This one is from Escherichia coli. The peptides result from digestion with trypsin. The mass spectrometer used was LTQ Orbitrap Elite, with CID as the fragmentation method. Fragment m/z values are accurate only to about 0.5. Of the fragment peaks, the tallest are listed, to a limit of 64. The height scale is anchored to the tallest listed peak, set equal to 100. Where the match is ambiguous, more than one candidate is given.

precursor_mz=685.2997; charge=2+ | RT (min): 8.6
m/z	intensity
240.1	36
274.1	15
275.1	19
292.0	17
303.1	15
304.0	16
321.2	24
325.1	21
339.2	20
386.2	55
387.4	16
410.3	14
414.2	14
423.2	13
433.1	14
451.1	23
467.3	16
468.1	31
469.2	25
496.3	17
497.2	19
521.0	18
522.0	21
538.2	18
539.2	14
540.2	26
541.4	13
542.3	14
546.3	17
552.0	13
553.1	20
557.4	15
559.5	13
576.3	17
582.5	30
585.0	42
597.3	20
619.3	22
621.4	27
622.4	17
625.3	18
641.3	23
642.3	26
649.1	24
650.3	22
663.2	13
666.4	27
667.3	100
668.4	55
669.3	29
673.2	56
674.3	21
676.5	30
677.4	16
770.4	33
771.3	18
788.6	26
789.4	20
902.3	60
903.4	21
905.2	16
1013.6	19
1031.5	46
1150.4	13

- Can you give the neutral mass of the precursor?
  Neutral mass: 1368.585 Da; formula: (m/z − 1.00728) × 2.

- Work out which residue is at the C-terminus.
  Residue: arginine (R).

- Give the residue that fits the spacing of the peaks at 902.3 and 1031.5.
  Difference 129.2, in line with glutamate (E) (residue mass 129.0).

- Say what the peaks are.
  303.1 is y2 | 321.2 is b3-H2O | 339.2 is b3 | 414.2 is y3-NH3 | 451.1 is b4-NH3 | 468.1 is b4 | 542.3 is y4-NH3 | 585.0 is y9^2 | 673.2 is y5 | 674.3 is y5 iso1 | 676.5 is precursor-H2O^2 | 902.3 is y7 | 903.4 is y7 iso1 | 1031.5 is y8 | 1150.4 is y9-H2O

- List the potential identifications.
  SNHENDNQQQR, firm

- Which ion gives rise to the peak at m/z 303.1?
  The peak at m/z 303.1 comes from y2, that is, the last 2 residues (QR), charge 1+.